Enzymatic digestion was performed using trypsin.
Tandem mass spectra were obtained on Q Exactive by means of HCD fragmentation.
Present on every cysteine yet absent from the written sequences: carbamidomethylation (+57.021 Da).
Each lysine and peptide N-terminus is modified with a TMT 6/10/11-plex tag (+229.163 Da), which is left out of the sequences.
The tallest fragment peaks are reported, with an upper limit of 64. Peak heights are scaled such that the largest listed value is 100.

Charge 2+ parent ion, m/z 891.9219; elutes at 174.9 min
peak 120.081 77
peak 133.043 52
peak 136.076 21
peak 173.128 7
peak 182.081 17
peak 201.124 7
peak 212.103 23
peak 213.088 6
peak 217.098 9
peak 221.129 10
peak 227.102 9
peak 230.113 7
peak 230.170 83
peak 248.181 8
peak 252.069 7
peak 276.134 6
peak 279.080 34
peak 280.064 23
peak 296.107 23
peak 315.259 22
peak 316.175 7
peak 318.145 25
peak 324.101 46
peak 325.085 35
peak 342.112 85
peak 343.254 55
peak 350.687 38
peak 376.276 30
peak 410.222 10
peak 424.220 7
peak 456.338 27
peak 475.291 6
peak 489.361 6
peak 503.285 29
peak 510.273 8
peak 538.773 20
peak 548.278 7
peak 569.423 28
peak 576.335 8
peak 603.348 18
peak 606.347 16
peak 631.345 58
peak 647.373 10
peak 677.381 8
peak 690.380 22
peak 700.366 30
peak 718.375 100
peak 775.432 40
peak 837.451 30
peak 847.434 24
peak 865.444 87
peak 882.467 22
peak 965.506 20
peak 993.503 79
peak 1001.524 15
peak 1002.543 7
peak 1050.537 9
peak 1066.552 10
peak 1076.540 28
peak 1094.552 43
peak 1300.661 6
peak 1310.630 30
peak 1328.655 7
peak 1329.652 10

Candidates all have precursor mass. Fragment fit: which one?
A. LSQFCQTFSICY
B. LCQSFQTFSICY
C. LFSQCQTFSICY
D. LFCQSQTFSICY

(B)
How many b and y ions does each candidate match? 7 for A, 10 for B, 7 for C and 7 for D.

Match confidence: almost certain, 99%
Assignments:
y1: 182.081
y2: 342.112
b1: 343.254
b2: 503.285
b3: 631.345
b4: 718.375
b5: 865.444
b6: 993.503
b7: 1094.552
b9: 1328.655
y2-H2O: 324.101
b4-H2O: 700.366
b5-H2O: 847.434
b7-H2O: 1076.540
b9-H2O: 1310.630
a1: 315.259
a2: 475.291
a3: 603.348
a4: 690.380
a5: 837.451
a6: 965.506
a7: 1066.552
a9: 1300.661
int SI-CO: 173.128
int SI: 201.124
int QT-H2O: 212.103
int QT: 230.113
int FQ: 276.134
immonium F: 120.081
immonium C(cam): 133.043
immonium Y: 136.076
intact tag: 230.170
b9+i: 1329.652